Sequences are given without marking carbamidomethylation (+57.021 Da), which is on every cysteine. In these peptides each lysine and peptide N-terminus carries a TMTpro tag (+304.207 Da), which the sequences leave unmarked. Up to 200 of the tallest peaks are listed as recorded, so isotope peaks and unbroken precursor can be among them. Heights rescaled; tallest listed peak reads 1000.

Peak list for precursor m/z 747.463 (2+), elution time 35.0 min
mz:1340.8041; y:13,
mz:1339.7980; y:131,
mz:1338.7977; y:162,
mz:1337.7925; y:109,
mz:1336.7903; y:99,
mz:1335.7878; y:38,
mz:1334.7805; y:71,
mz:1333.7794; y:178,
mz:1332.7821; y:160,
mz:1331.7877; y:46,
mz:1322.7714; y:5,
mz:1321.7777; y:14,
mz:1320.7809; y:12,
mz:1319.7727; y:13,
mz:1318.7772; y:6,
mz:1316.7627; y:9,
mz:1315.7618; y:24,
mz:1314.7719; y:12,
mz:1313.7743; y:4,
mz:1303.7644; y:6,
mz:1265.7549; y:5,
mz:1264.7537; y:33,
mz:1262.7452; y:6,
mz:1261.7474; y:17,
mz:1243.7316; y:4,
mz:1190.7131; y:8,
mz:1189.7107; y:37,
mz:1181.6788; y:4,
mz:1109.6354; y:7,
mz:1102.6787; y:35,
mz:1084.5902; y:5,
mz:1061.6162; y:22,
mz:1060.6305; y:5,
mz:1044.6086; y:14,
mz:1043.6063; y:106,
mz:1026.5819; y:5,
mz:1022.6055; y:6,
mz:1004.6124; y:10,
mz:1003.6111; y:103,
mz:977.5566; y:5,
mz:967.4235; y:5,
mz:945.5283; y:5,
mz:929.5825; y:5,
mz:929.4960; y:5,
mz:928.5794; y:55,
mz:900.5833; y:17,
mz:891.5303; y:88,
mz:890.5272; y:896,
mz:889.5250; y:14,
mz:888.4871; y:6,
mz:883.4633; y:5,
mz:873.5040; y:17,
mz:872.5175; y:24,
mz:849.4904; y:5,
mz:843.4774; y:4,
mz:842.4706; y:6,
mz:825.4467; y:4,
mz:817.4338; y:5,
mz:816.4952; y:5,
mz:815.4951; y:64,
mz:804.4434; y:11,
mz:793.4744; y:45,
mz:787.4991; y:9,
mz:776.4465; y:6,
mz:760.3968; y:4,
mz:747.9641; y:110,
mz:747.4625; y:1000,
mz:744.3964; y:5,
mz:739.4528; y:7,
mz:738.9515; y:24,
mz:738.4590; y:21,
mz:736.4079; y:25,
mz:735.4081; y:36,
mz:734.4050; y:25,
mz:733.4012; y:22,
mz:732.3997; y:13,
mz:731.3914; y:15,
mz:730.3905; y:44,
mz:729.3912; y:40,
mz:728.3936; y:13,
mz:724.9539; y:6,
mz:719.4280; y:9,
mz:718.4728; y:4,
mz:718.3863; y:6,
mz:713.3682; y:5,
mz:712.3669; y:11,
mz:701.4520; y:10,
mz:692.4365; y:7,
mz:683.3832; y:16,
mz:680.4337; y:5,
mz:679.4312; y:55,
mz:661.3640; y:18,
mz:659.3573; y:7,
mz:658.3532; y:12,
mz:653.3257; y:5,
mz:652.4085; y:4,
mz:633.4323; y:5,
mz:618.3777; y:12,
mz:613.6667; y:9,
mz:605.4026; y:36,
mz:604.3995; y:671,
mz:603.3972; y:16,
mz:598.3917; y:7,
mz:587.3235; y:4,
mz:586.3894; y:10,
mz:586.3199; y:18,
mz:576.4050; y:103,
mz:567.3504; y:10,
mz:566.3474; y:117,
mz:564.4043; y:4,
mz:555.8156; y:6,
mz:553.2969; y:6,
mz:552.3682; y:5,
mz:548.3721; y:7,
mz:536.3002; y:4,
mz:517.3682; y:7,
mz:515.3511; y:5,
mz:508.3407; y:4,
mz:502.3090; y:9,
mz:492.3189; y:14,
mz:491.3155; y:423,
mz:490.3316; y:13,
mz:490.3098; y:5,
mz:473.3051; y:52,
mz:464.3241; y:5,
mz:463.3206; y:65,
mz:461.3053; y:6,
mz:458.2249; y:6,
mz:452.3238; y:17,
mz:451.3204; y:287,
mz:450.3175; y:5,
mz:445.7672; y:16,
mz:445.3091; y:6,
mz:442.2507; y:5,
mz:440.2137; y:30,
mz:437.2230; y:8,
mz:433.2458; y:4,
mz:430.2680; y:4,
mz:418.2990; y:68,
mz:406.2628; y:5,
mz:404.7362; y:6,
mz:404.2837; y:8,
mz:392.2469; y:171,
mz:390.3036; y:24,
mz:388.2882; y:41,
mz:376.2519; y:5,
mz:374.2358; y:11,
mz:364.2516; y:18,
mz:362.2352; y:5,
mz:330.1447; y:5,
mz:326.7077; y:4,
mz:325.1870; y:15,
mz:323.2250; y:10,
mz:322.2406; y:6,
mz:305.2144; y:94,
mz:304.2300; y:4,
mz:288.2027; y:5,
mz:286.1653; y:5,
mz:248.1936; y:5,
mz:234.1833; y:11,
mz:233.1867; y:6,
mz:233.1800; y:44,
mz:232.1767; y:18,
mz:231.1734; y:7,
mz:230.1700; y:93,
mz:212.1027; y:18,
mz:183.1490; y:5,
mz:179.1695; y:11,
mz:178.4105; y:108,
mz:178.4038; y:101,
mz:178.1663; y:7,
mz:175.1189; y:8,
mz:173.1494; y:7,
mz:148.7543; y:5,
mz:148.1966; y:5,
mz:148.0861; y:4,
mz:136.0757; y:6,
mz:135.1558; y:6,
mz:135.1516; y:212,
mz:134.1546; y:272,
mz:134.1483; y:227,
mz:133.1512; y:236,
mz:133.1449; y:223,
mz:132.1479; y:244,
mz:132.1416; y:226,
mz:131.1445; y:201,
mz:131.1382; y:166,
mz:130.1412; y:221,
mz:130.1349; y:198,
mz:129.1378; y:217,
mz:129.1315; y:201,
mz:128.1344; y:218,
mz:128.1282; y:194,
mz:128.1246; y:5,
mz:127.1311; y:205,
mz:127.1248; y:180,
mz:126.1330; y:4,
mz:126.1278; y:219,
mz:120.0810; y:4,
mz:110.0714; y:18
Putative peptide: SVIPNIDK, firm, 99%
Elemental formula: C55[13C]14H118N12[15N]4O19; Intensity explained: 77%; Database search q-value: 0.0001; Protein match: A-kinase anchor protein 11 (AKAP11, Q9UKA4); Species: Homo sapiens; Stretches of unproven order: none
Peak labels: y1 at 451.32; y2 at 566.35; y3 at 679.43; y4 at 793.47; y5 at 890.53; y5 2+ at 445.77; y6 at 1003.61; y6 2+ at 502.31; y7 at 1102.68; b1 at 392.25; b2 at 491.32; b3 at 604.40; b4 at 701.45; b5 at 815.50; b6 at 928.58; b7 at 1043.61; y4-NH3 at 776.45; y5-H2O at 872.52; y5-NH3 at 873.50; b2-H2O at 473.31; b3-H2O at 586.39; b7-NH3 at 1026.58; a1 at 364.25; a2 at 463.32; a3 at 576.41; a5 at 787.50; a6 at 900.58; p-H2O 2+ at 738.46; p-NH3 2+ at 738.95; p 2+ at 747.46; internal PN at 212.10; internal IPN at 325.19; internal PNID at 440.21; tag ion at 305.21; tag reporter at 126.13; tag reporter at 126.13; tag reporter at 127.12; tag reporter at 127.13; tag reporter at 128.12; tag reporter at 128.13; tag reporter at 128.13; tag reporter at 129.13; tag reporter at 129.14; tag reporter at 130.13; tag reporter at 130.14; tag reporter at 131.14; tag reporter at 131.14; tag reporter at 132.14; tag reporter at 132.15; tag reporter at 133.14; tag reporter at 133.15; tag reporter at 134.15; tag reporter at 134.15; tag reporter at 135.15; tag reporter at 135.16; y1 13C at 452.32; a2 13C at 464.32; b2 13C at 492.32; y2 13C at 567.35; b3 13C at 605.40; y3 13C at 680.43; p-NH3 2+ 13C at 739.45; p 2+ 13C at 747.96; b5 13C at 816.50; y5 13C at 891.53; b6 13C at 929.58; y6 13C at 1004.61; b7 13C at 1044.61

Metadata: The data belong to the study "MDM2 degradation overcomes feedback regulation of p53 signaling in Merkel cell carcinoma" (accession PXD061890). Organism: Homo sapiens. Digestion: trypsin. Instrument = Orbitrap Fusion Lumos; fragmentation = HCD.